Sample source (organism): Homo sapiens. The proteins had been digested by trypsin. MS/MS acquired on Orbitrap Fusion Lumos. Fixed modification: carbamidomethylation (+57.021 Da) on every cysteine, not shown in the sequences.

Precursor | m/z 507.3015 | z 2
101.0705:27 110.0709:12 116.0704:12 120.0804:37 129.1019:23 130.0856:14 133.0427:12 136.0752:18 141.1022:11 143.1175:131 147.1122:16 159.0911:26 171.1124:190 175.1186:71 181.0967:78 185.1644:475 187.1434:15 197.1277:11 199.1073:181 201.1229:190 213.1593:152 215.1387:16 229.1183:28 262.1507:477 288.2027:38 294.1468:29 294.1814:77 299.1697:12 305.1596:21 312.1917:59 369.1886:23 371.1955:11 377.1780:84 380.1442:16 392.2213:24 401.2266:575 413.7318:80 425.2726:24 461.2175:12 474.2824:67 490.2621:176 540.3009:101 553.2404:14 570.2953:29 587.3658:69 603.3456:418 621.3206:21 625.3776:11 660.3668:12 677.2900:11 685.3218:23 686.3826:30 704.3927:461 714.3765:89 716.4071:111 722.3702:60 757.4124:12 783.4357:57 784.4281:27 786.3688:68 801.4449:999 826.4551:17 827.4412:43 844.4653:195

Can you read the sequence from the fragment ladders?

Precursor at m/z 507.3015 and 2+, hence neutral mass 1012.588 Da.

Take water plus a proton (19.018) as the start and read the y series from the C-terminus:
y1 175.1186: +156.1008 = R
y2 262.1507: +87.0321 = S
y3 377.1780: +115.0273 = D
y4 490.2621: +113.0841 = L/I
y5 603.3456: +113.0835 = L/I
y6 704.3927: +101.0471 = T
y7 801.4449: +97.0522 = P
Delta (MH+ - last y): 212.15 = tentatively L/I + V, order unknown

That gives [gap 212.15]PTLLDSR; these steps do not settle the rest. I and L are not distinguished.

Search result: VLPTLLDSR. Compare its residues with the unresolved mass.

212.15 Da is VL, whose residues add up to 212.152.
Total: 1012.592 Da calculated, 1012.588 Da from the precursor.

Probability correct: 0.99
Peak assignments:
* 171.11 = internal PT-CO
* 175.12 = y1
* 181.10 = internal PT-H2O
* 185.16 = a2
* 187.14 = internal TL-CO
* 197.13 = internal TL-H2O
* 199.11 = internal PT
* 201.12 = internal LD-CO
* 213.16 = b2
* 215.14 = internal TL
* 229.12 = internal LD
* 262.15 = y2
* 294.18 = internal LPT-H2O
* 312.19 = internal LPT
* 377.18 = y3
* 392.22 = y7-H2O^2
* 401.23 = y7^2
* 425.27 = internal LPTL
* 490.26 = y4
* 540.30 = internal PTLLD
* 603.35 = y5
* 686.38 = y6-H2O
* 704.39 = y6
* 783.44 = y7-H2O
* 801.44 = y7